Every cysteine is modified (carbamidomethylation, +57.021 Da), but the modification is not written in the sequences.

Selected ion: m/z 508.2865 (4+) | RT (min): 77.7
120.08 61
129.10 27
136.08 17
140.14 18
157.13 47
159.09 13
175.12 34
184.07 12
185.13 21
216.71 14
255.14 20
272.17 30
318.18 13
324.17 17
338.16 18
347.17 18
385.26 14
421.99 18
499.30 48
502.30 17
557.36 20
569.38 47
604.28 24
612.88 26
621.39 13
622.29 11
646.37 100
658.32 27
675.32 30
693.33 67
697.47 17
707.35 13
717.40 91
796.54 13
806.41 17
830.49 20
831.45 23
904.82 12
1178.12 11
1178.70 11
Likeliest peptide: K(gg)ASEAGMQGFLVKPIALR [90%]
Monoisotopic mass: 2029.1143 Da
Intensity explained: 25%
Source protein: Two-component sensor molecule (A0A0F7SLG5)
Fragment matches: 120.08 immonium F; 569.38 y5; 175.12 y1; 658.32 b6; 612.88 y11-NH3++; 557.36 y10++; 697.47 y6; 621.39 y11++; 796.54 y7; 318.18 internal GFL
Probable co-eluting peptide: SHGGPVSALAFNIPR (3+, m/z 508.28): 272.17 y2; 385.26 y3; 499.30 y4; 622.29 b7; 646.37 y5; 693.33 b8; 717.40 y6; 806.41 b9; 830.49 y7

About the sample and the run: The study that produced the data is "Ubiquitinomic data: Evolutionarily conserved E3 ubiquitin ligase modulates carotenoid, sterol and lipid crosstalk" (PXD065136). The sample is from Phaffia rhodozyma. Sample details: strain: CBS 6938; material: cells; time: 12 h culture; extract: K-ε-GG ubiquitin remnant peptide enrichment. Protein digestion was performed with trypsin. The instrument in this experiment was Q Exactive HF-X; ions were fragmented by HCD.